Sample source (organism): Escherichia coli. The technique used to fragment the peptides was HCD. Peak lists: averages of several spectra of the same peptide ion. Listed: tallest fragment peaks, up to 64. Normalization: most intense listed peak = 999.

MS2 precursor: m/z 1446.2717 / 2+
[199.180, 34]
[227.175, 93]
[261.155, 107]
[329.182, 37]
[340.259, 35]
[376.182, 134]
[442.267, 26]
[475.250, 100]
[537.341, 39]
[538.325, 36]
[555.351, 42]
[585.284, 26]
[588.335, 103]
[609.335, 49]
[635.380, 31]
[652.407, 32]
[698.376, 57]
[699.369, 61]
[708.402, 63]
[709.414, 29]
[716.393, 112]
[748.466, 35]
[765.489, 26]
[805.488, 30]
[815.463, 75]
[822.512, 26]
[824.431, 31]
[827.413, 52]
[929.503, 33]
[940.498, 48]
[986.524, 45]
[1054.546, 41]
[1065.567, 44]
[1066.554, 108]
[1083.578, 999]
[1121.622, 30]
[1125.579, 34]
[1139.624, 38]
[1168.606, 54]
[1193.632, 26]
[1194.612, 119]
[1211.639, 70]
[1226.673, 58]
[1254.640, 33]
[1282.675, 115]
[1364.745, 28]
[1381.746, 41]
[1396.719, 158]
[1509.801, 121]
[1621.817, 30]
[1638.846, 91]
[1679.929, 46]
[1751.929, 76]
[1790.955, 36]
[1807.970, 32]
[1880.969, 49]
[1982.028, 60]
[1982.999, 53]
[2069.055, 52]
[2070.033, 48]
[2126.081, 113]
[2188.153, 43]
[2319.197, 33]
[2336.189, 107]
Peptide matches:
1) LLLTN[+0.9840]PLGSTELELNAQPGNVQLVDNK - 0.99
Modifications: deamidation on N5
Calculated monoisotopic mass: 2890.5288 Da
Explained intensity: 81%
Bonds covered: 22 of 26
From protein: Outer-membrane lipoprotein LolB (lolB, P61320)
Location: 83-109
Species: Escherichia coli
Residues whose order the peaks leave open: T4-N5, P6-L7, N26-K27
Peaks accounted for: 199.180 [a2] | 227.175 [b2] | 261.155 [y2] | 340.259 [b3] | 376.182 [y3] | 475.250 [y4] | 538.325 [b5-H2O] | 585.284 [internal PLGSTE] | 588.335 [y5] | 609.335 [internal PGNVQL] | 635.380 [b6-H2O] | 698.376 [y6-H2O] | 699.369 [y6-NH3] | 716.393 [y6] | 748.466 [b7-H2O] | 805.488 [b8-H2O] | 815.463 [y7] | 929.503 [y8] | 986.524 [y9] | 1065.567 [y10-H2O] | 1066.554 [y10-NH3] | 1083.578 [y10] | 1168.606 [y22^2] | 1193.632 [y11-H2O] | 1194.612 [y11-NH3] | 1211.639 [y11] | 1282.675 [y12] | 1396.719 [y13] | 1509.801 [y14] | 1621.817 [y15-NH3] | 1638.846 [y15] | 1751.929 [y16] | 1790.955 [b17-H2O] | 1880.969 [y17] | 1982.028 [y18] | 1982.999 [y18 13C] | 2069.055 [y19] | 2070.033 [y19 13C] | 2126.081 [y20] | 2319.197 [y22-NH3] | 2336.189 [y22]